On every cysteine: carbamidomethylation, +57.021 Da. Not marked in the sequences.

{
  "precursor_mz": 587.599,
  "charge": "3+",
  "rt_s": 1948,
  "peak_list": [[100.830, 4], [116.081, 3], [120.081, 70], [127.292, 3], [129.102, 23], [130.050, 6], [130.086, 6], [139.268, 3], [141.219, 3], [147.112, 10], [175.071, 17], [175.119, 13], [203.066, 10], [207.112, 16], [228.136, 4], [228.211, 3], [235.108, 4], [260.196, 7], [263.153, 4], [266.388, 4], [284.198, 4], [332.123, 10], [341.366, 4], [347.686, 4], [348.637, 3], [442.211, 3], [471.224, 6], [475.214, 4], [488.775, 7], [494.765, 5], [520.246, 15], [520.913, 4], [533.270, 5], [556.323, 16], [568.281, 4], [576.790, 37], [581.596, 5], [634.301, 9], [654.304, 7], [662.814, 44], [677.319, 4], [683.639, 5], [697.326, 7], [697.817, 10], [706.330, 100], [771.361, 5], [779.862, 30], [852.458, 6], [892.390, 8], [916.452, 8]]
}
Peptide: DSFSGDSKNESEFRR
Confidence in the match: 0.99
Modifications: none
Formula: C72H109N23O29
Theoretical neutral mass: 1759.7762 Da
Share of listed intensity explained: 72%
From protein: Uncharacterized protein (AXG93_2402s1210, A0A176VUU0)
Position in protein: 209-223
Organism: Marchantia polymorpha
Residues the ladder does not order: D1-S2, K8-E10, S11-R14
Identified fragments:
y12++ 706.330
immonium F 120.081
y11++ 662.814
y9++ 576.790
y13++ 779.862
a2+ 175.071
SF-CO internal 207.112
y13+++ 520.246
y1+ 175.119
b3-H2O+ 332.123
y12-NH3++ 697.817
b2+ 203.066
y10++ 634.301
y12-H2O++ 697.326
y11-NH3++ 654.304
y12+++ 471.224
y8++ 533.270
precursor-H2O+++ 581.596
y13-NH3++ 771.361
SF internal 235.108
y5++ 347.686
y9-NH3++ 568.281

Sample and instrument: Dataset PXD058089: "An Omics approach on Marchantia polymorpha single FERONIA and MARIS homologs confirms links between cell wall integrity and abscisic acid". This one is from Marchantia polymorpha. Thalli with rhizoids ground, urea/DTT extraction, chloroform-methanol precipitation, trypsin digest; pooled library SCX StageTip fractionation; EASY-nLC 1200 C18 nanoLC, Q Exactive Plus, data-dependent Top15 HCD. Conditions of this sample: run type: fraction series; material: thallus with rhizoids; pooled conditions: Tak-1, Tak-2, Mpfer-1, Mpmri-1; extract: strong cation exchange fractionation; fraction: SCX fraction 8. Protease used: trypsin. These are HCD spectra acquired on Q Exactive Plus.